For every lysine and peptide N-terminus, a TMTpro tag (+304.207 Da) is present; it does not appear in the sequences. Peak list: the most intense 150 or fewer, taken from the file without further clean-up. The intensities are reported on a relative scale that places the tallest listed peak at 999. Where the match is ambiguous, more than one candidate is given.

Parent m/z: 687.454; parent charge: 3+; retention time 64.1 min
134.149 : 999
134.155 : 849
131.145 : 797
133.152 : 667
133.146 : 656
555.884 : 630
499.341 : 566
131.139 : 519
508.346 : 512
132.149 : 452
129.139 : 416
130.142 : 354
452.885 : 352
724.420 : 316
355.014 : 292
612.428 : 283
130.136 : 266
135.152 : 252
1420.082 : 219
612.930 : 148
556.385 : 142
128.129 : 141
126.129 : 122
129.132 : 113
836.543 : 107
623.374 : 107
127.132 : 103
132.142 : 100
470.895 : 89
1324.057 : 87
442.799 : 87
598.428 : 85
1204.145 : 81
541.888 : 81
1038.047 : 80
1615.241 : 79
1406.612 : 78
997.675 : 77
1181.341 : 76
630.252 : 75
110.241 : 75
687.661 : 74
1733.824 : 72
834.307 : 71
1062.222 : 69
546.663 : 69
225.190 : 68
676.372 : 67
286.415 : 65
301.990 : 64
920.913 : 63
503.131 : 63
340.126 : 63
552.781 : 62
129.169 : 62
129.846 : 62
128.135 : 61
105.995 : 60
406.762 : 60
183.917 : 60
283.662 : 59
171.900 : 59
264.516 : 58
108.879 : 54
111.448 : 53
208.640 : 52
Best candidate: KFLILLTDGK (high)
PTMs: only the fixed ones | Elemental formula: C79[13C]21H169N15[15N]6O23 | Theoretical neutral mass: 2059.3227 Da | Source protein: Collagen alpha-5(VI) chain (Col6a5, A6H584) | Location: 762-771 | Species: Mus musculus
Interpreted peaks: 134.149 is tag reporter; 134.155 is tag reporter; 131.145 is tag reporter; 133.152 is tag reporter; 133.146 is tag reporter; 555.884 is b4^2; 499.341 is b3^2; 131.139 is tag reporter; 508.346 is y2; 132.149 is tag reporter; 129.139 is tag reporter; 130.142 is tag reporter; 724.420 is y4; 612.428 is b5^2; 130.136 is tag reporter; 135.152 is tag reporter; 612.930 is b5^2 M+1; 556.385 is b4^2 M+1; 128.129 is tag reporter; 126.129 is tag reporter; 129.132 is tag reporter; 623.374 is y3; 127.132 is tag reporter; 132.142 is tag reporter; 442.799 is b2^2; 997.675 is b3; 128.135 is tag reporter

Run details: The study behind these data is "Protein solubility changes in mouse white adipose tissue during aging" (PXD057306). Material from Mus musculus was analysed. The sample: run type: fraction series; material: white adipose tissue; fraction: basic pH reverse phase fraction 26. Cleavage enzyme: trypsin. Spectra from Q Exactive HF, fragmentation method HCD.